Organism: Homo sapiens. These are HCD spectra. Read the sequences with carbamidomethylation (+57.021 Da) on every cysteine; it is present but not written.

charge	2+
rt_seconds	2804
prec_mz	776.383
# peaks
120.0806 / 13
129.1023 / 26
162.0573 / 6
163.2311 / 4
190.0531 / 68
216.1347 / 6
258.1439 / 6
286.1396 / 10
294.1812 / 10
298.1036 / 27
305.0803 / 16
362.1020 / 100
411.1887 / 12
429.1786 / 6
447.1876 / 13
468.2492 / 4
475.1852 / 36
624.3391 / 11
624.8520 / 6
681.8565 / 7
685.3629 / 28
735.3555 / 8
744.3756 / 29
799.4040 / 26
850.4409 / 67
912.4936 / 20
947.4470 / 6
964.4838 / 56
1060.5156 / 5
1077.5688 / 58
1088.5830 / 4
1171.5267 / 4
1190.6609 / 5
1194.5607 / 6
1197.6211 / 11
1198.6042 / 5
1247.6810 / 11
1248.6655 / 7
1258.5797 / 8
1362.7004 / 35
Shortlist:
* (ac)-M(ox)DGLLNPRESSKF (90%)
Calculated mass: 1550.7399 Da
Matched intensity: 81%
Species: Homo sapiens
Observed mass: 1550.751 Da
Residues the ladder does not order: P7-E9, K12-F13
Peak annotations: Imm-F 120.0806 | a1 162.0573 | b1 190.0531 | internal SK 216.1347 | internal DGL 286.1396 | y2 294.1812 | b3-CH4SO 298.1036 | b2 305.0803 | b3 362.1020 | b4-CH4SO 411.1887 | a4 447.1876 | y4 468.2492 | b4 475.1852 | y11^2+ 624.3391 | y12^2+ 681.8565 | internal PRESSK 685.3629 | precursor-CH4SO^2+ 744.3756 | y7 850.4409 | y8 964.4838 | y9 1077.5688 | y10 1190.6609 | y11 1247.6810 | b11 1258.5797 | y12 1362.7004